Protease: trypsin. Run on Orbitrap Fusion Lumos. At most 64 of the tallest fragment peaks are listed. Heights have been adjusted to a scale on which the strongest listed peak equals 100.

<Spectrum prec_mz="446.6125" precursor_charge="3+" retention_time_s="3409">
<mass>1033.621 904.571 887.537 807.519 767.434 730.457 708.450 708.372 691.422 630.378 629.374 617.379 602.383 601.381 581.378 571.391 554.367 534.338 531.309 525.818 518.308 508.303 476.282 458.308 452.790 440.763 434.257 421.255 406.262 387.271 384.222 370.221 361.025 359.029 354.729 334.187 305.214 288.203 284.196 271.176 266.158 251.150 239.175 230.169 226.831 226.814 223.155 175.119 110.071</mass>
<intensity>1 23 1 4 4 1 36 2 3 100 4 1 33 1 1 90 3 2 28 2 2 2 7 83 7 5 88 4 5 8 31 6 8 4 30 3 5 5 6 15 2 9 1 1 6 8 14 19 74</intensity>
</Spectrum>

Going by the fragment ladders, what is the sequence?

At charge 3+, a precursor m/z of 446.6125 gives a neutral mass of 1336.816 Da.

Reading from the C-terminal end, the y series starts at water plus a proton (19.018):
y1 175.119: +156.101 = R
y2 288.203: +113.084 = L/I
y3 387.271: +99.068 = V
y4 458.308: +71.037 = A
y5 571.391: +113.083 = L/I
y6 708.450: +137.059 = H
y7 807.519: +99.069 = V
y8 904.571: +97.052 = P
Interval from the last y ion to the full peptide (MH+): 433.25 = E with the terminal +304.21

b ladder, read from the N-terminal end, beginning with a proton (1.007):
b1 434.257: +433.250 = E with the terminal +304.21
b2 531.309: +97.052 = P
b3 630.378: +99.069 = V
b4 767.434: +137.056 = H

The matched sequence, (tmtpro)-EPVHIAVLR, has a theoretical mass of 1336.815 Da. Note that the steps do not separate L from I.

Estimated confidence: 0.99
Annotated peaks:
  110.07 imm. H
  175.12 y1
  223.16 int HI-CO
  251.15 int HI
  271.18 y2-NH3
  284.20 int IAV
  288.20 y2
  305.21 whole tag
  334.19 int PVH
  354.73 y6++
  384.22 b4++
  387.27 y3
  406.26 a1
  421.26 int VHIA
  434.26 b1
  440.76 b5++
  452.79 y8++
  458.31 y4
  476.28 b6++
  518.31 int PVHIA
  525.82 b7++
  531.31 b2
  554.37 y5-NH3
  571.39 y5
  602.38 a3
  617.38 int PVHIAV
  630.38 b3
  691.42 y6-NH3
  708.45 y6
  767.43 b4
  807.52 y7
  887.54 y8-NH3
  904.57 y8